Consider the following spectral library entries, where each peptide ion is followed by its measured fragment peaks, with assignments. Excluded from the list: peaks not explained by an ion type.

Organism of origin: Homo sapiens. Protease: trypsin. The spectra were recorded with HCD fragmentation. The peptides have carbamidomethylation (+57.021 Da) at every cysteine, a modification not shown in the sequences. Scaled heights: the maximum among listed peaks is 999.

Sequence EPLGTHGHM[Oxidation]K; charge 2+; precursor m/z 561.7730
129.102: 149 <y1-18>;
130.086: 68 <y1-17>;
147.112: 117 <y1>;
195.087: 41 <int. HG>;
199.107: 74 <a2>;
209.091: 172 <b2-18>;
227.102: 47 <b2>;
230.149: 134 <y2-64>;
276.136: 24 <y2-18>;
294.147: 254 <y2>;
322.176: 57 <b3-18>;
363.670: 37 <y6^2>;
367.206: 48 <y3-64>;
379.195: 78 <b4-18>;
406.193: 123 <b8-18^2>;
416.722: 57 <y8-64^2>;
424.229: 157 <y4-64>;
431.205: 73 <y3>;
433.193: 42 <int. THGH>;
448.723: 67 <y8^2>;
465.250: 47 <y9-64^2>;
479.711: 67 <b9-18^2>;
488.227: 200 <y4>;
488.717: 77 <b9^2>;
497.249: 141 <y9^2>;
552.764: 999 <parent-18^2>;
617.300: 137 <b6-18>;
625.285: 166 <y5>;
662.334: 58 <y6-64>;
674.323: 100 <b7-18>;
719.353: 196 <y7-64>;
726.330: 60 <y6>;
811.381: 248 <b8-18>;
832.435: 122 <y8-64>;
896.439: 124 <y8>;
912.425: 78 <b9-64>;
958.417: 45 <b9-18>;
976.424: 64 <b9>
Estimated confidence: 0.90

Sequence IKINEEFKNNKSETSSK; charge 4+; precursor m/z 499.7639
102.055: 86 <imm. E>;
120.081: 79 <imm. F>;
129.102: 999 <y1-18>;
130.086: 87 <y1-17>;
147.113: 114 <y1>;
234.144: 36 <y2>;
242.186: 40 <b2>;
321.176: 22 <y3>;
422.224: 40 <y4>;
423.885: 28 <y11^3>;
547.927: 21 <y14^3>;
551.264: 26 <y5>;
561.791: 24 <y10^2>;
585.622: 50 <y15^3>;
628.320: 109 <y16^3>;
635.325: 29 <y11^2>;
635.825: 42 <y11^2 M+1>;
638.298: 79 <y6>;
764.366: 31 <y13^2>;
764.868: 34 <y13^2 M+1>;
812.876: 24 <y14-17^2>;
821.388: 72 <y14^2>
Estimated confidence: 0.99

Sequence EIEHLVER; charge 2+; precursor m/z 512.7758
110.072: 168 <imm. H>;
158.093: 17 <y1-17>;
175.120: 243 <y1>;
215.140: 479 <a2>;
225.124: 69 <b2-18>;
243.135: 106 <b2>;
249.099: 91 <int. EH-18>;
251.151: 37 <int. HL>;
267.109: 96 <int. EH>;
287.135: 19 <y2-17>;
304.163: 147 <y2>;
327.191: 403 <y5^2>;
354.171: 14 <b3-18>;
362.183: 19 <int. IEH-18>;
380.194: 43 <int. IEH>;
382.708: 197 <y6-18^2>;
391.713: 160 <y6^2>;
403.231: 366 <y3>;
448.256: 69 <y7^2>;
479.263: 15 <int. EHLV>;
481.241: 30 <a4>;
491.227: 164 <b4-18>;
503.771: 999 <parent-18^2>;
509.239: 51 <b4>;
516.316: 618 <y4>;
604.313: 75 <b5-18>;
622.320: 43 <b5>;
653.375: 486 <y5>;
703.381: 38 <b6-18>;
721.392: 31 <b6>;
764.407: 43 <y6-18>;
782.418: 549 <y6>;
832.424: 15 <b7-18>
Estimated confidence: 0.99

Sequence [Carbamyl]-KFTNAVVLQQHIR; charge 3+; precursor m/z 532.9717
110.072: 247 <imm. H>;
120.081: 520 <imm. F>;
143.119: 246 <int. AV-28>;
171.113: 220 <int. AV>;
175.119: 362 <y1>;
186.087: 78 <int. NA>;
213.135: 71 <y3^2>;
242.150: 160 <int. LQ>;
249.122: 70 <int. FT>;
285.156: 175 <int. NAV>;
287.135: 80 <int. TNA>;
288.203: 211 <y2>;
332.683: 143 <y5-17^2>;
386.202: 225 <int. TNAV>;
397.735: 314 <y6^2>;
425.260: 457 <y3>;
434.202: 187 <int. FTNA>;
447.269: 149 <y7^2>;
496.804: 77 <y8^2>;
527.296: 999 <parent-17^3>;
553.322: 539 <y4>;
588.278: 169 <b5-17>;
589.348: 63 <y10^2>;
605.305: 152 <b5>;
639.866: 200 <y11^2>;
664.352: 207 <y5-17>;
681.378: 878 <y5>;
687.346: 326 <b6-17>;
704.370: 171 <b6>;
713.401: 241 <y12^2>;
786.415: 286 <b7-17>;
794.462: 678 <y6>;
893.533: 623 <y7>;
899.503: 63 <b8-17>;
992.595: 148 <y8>
Estimated confidence: 0.99

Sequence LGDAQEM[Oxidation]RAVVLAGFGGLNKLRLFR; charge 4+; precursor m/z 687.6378
120.081: 100 <imm. F>;
143.118: 55 <a2>;
171.114: 110 <b2>;
175.120: 100 <y1>;
185.166: 58 <int. VL-28>;
213.160: 57 <int. VL>;
286.141: 167 <b3>;
329.183: 41 <a4>;
357.178: 52 <b4>;
459.211: 41 <b8^2>;
483.622: 48 <y13^3>;
494.731: 266 <b9^2>;
544.265: 332 <b10^2>;
558.856: 48 <y9^2>;
587.367: 232 <y10^2>;
593.801: 204 <b11^2>;
660.901: 197 <y11^2>;
680.898: 68 <y12-17^2>;
689.412: 999 <y12^2>;
712.092: 52 <y19^3>;
716.422: 58 <y13-17^2>;
724.930: 959 <y13^2>;
755.099: 72 <y20^3>;
755.437: 139 <y20^3 M+1>;
781.473: 653 <y14^2>;
797.792: 98 <y21^3>;
798.124: 166 <y21^3 M+1>;
821.470: 106 <y22^3>;
821.803: 190 <y22^3 M+1>;
831.006: 392 <y15^2>;
859.811: 141 <y23^3>;
878.818: 330 <y24^3>;
879.152: 647 <y24^3 M+1>;
880.541: 48 <y16^2>;
881.044: 74 <y16^2 M+1>;
988.453: 53 <b9>;
1087.525: 101 <b10>;
1186.595: 84 <b11>
Estimated confidence: 0.99